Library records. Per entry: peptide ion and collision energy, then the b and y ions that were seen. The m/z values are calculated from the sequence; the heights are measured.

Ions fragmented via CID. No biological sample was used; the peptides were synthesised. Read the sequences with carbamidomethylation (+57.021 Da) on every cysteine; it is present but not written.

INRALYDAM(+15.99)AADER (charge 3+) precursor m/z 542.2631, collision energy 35
175.119	2 (y1)
228.134	8 (b2)
281.135	5 (y5^2)
284.682	5 (b5^2)
304.162	45 (y2)
354.653	43 (y6^2)
366.214	5 (b6^2)
384.235	8 (b3)
390.171	25 (y7^2)
419.188	43 (y3)
423.727	20 (b7^2)
447.685	18 (y8^2)
455.272	20 (b4)
459.246	30 (b8^2)
490.226	83 (y4)
529.216	32 (y9^2)
532.763	30 (b9^2)
561.263	100 (y5)
568.357	73 (b5)
585.758	5 (y10^2)
603.800	20 (b11^2)
621.277	2 (y11^2)
661.314	40 (b12^2)
699.328	35 (y12^2)
708.298	40 (y6)
725.835	8 (b13^2)
731.420	22 (b6)
756.349	8 (y13^2)
779.335	15 (y7)
846.447	18 (b7)
894.362	10 (y8)
917.484	18 (b8)

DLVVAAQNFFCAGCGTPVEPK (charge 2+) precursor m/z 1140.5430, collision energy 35
328.187	2 (b3)
373.208	15 (y3)
427.255	5 (b4)
472.277	2 (y4)
498.292	5 (b5)
569.329	100 (y5)
588.263	1 (y11^2)
661.797	2 (y12^2)
670.377	7 (y6)
697.388	7 (b7)
727.398	22 (y7)
735.331	1 (y13^2)
792.353	7 (y14^2)
811.431	8 (b8)
856.382	4 (y15^2)
887.429	20 (y8)
891.901	4 (y16^2)
927.419	11 (y17^2)
944.451	53 (y9)
958.499	20 (b9)
976.953	20 (y18^2)
1015.488	38 (y10)
1026.488	13 (y19^2)
1083.030	5 (y20^2)
1105.568	35 (b10)
1175.518	52 (y11)
1265.598	16 (b11)
1322.587	42 (y12)
1336.635	27 (b12)
1393.657	15 (b13)
1469.655	21 (y13)
1553.688	19 (b14)
1583.698	23 (y14)
1610.709	8 (b15)
1711.757	83 (y15)
1782.794	9 (y16)
1853.831	6 (y17)
1907.878	38 (b18)
1952.899	1 (y18)

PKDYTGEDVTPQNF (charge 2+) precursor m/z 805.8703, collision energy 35
226.155	1 (b2)
280.129	3 (y2)
341.182	5 (b3)
408.188	2 (y3)
504.245	3 (b4)
505.241	64 (y4)
605.293	7 (b5)
606.288	27 (y5)
662.314	2 (b6)
666.309	6 (b12^2)
705.357	6 (y6)
723.331	20 (b13^2)
757.344	3 (y13^2)
791.357	11 (b7)
820.384	2 (y7)
906.384	13 (b8)
1005.452	38 (b9)
1006.448	21 (y9)
1106.500	100 (b10)
1107.495	47 (y10)
1203.553	2 (b11)
1331.611	9 (b12)

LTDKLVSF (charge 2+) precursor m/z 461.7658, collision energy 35
166.086	30 (y1)
215.139	32 (b2)
253.118	71 (y2)
297.186	1 (y5^2)
330.166	7 (b3)
352.187	6 (y3)
379.226	4 (b7^2)
405.224	8 (y7^2)
571.345	10 (b5)
593.366	7 (y5)
670.413	96 (b6)
708.393	100 (y6)
757.445	46 (b7)
809.440	21 (y7)

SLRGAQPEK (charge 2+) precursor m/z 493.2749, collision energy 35
147.113	6 (y1)
201.123	2 (b2)
276.155	3 (y2)
307.174	1 (b6^2)
355.701	15 (b7^2)
357.224	4 (b3)
373.208	49 (y3)
393.217	3 (y7^2)
414.246	1 (b4)
420.222	8 (b8^2)
449.759	3 (y8^2)
485.283	48 (b5)
613.342	100 (b6)
629.325	7 (y6)
710.394	2 (b7)
785.426	2 (y7)
839.437	49 (b8)

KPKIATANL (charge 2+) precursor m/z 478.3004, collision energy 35
226.155	19 (b2)
246.145	20 (y2)
317.182	4 (y3)
354.250	6 (b3)
355.732	3 (b7^2)
412.753	100 (b8^2)
414.253	15 (y8^2)
418.230	5 (y4)
467.334	12 (b4)
489.267	4 (y5)
538.371	16 (b5)
602.351	4 (y6)
639.419	15 (b6)
710.456	45 (b7)
730.446	16 (y7)
824.499	11 (b8)
827.499	47 (y8)

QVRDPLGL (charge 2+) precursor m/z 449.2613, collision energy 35
189.123	100 (y2)
355.203	40 (b6^2)
384.235	50 (b3)
399.260	20 (y4)
670.388	30 (y6)
709.399	70 (b6)
766.421	20 (b7)